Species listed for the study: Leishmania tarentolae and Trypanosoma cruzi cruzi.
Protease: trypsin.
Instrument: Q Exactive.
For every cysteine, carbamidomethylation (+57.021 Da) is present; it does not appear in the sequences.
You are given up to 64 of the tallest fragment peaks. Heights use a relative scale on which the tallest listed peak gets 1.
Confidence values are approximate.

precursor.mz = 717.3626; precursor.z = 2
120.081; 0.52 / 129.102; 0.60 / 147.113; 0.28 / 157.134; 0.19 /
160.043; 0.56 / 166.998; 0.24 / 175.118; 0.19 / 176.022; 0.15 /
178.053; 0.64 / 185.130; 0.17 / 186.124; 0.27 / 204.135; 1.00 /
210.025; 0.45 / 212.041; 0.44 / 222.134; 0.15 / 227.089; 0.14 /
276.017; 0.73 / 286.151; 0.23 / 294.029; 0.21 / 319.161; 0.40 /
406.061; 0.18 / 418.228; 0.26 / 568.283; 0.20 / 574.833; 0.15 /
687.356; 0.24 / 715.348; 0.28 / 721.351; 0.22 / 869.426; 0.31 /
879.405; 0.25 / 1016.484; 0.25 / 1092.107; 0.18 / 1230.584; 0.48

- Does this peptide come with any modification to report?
  No, none to report.

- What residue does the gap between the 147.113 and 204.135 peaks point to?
  The separation is 57.022, consistent with glycine (G) at residue mass 57.021.

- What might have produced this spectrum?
  REPGQFPGFVDGK (secure, 99%)

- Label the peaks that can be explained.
  204.14 = y2+, 129.10 = y1-H2O+, 120.08 = imm. F, 1230.58 = b11+, 319.16 = y3+, 869.43 = b8+, 147.11 = y1+, 715.35 = b6+, 186.12 = y2-H2O+, 418.23 = y4+, 1016.48 = b9+, 687.36 = a6+, 286.15 = b2+, 568.28 = b5+

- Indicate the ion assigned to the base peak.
  m/z 204.135 is assigned as y2+, that is, the last 2 residues (GK), charge 1+.

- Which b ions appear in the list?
  b2, b5, b6, b8, b9 and b11.